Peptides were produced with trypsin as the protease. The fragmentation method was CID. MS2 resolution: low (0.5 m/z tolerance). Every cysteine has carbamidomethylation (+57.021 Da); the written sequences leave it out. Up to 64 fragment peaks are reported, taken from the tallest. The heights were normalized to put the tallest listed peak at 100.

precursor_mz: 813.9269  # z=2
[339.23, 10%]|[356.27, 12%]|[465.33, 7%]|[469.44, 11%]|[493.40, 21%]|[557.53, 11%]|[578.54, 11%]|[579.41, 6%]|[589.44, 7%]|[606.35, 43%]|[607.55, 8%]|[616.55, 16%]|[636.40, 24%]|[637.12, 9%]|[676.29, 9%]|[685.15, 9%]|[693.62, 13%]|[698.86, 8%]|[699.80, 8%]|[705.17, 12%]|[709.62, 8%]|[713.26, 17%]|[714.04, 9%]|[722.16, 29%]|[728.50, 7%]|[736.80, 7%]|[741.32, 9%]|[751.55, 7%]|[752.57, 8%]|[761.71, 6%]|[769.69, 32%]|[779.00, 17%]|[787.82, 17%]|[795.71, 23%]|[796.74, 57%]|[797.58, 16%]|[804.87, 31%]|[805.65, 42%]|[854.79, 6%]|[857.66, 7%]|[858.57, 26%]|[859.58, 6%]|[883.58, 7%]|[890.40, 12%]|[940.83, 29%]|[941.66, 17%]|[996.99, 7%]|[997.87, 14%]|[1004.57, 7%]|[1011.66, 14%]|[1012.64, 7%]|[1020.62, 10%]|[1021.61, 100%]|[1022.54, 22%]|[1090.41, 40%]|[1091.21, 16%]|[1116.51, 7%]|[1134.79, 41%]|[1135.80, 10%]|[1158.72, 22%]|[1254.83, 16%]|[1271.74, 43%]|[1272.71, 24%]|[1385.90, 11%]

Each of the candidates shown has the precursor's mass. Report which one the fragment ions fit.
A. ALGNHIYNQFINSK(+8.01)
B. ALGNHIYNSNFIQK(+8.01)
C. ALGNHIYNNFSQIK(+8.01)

A

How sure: very strong
Fragment assignments: 339.23 = b4-17 or y3-17 | 356.27 = y3 or b4 | 465.33 = a5 | 469.44 = y4 | 493.40 = b5 | 578.54 = a6 | 589.44 = b6-17 | 606.35 = b6 | 607.55 = b6 isotope | 616.55 = y5 | 636.40 = y10^2+ or b11^2+ | 693.62 = y11^2+ or b12^2+ | 722.16 = y12^2+ | 751.55 = b7-18 | 752.57 = b7-17 | 769.69 = y13-18^2+ or b7 | 804.87 = parent-18^2+ | 858.57 = y7 | 859.58 = y7 isotope | 883.58 = b8 | 1004.57 = y8-17 | 1011.66 = b9 | 1012.64 = b9 isotope | 1021.61 = y8 | 1022.54 = y8 isotope | 1134.79 = y9 | 1135.80 = y9 isotope | 1158.72 = b10 | 1254.83 = b11-17 or y10-17 | 1271.74 = y10 | 1272.71 = y10 isotope | 1385.90 = y11 or b12